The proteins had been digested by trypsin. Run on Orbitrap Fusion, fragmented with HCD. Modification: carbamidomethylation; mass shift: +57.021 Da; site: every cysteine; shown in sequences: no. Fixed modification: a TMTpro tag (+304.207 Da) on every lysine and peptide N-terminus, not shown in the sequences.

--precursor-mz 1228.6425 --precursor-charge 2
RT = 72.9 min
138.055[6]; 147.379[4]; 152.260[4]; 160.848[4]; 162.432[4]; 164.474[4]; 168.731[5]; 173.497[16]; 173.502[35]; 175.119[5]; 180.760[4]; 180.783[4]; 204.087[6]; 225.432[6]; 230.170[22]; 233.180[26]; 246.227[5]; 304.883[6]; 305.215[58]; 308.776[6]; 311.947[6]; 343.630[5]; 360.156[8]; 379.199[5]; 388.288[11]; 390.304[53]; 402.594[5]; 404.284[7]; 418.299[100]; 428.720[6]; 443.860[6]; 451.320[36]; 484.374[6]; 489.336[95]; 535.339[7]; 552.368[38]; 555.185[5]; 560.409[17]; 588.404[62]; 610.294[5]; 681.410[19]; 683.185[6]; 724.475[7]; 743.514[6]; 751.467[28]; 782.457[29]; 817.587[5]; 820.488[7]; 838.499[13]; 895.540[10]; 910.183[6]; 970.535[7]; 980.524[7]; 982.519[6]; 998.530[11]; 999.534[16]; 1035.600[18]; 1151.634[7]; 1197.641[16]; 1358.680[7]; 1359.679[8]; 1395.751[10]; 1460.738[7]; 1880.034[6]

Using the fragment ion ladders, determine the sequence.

The neutral mass of the precursor (m/z 1228.6425, 2+) is 2455.270 Da.

y ions read from the C-terminal end; the starting point is water plus a proton (19.018):
y1 451.320: +432.302 = K(+304.21)
y2 552.368: +101.048 = T
y3 681.410: +129.042 = E
y4 782.457: +101.047 = T
y5 895.540: +113.083 = L/I
Remaining mass between the last y ion and MH+: 1560.74 = a gap, left open

The b series goes from the N-terminus, and its starting value is a proton (1.007):
b1 418.299: +417.292 = L/I with the terminal +304.21
b2 489.336: +71.037 = A
b3 588.404: +99.068 = V
b4 751.467: +163.063 = Y
b5 838.499: +87.032 = S
b6 998.530: +160.031 = C(+57.02)

Joining the ladders at b 998.530 and y 895.540: 563.21 = a gap, left open

What the steps support is LAVYSC<gap 563.21>LTETK; they leave the rest open. Any L could be I.

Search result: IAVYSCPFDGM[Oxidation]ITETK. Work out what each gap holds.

563.21 Da is PFDGM[Oxidation], whose residues add up to 563.205.
The whole peptide comes to 2455.262 Da, against 2455.270 measured.

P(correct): 99%
Labelled peaks: 305.22: intact tag, 360.16: int PFD, 390.30: a1+, 418.30: b1+, 451.32: y1+, 489.34: b2+, 535.34: y2-NH3+, 552.37: y2+, 560.41: a3+, 588.40: b3+, 681.41: y3+, 751.47: b4+, 782.46: y4+, 820.49: b5-H2O+, 838.50: b5+, 895.54: y5+, 970.54: a6+, 980.52: b6-H2O+, 998.53: b6+, 1035.60: y7-CH4SO+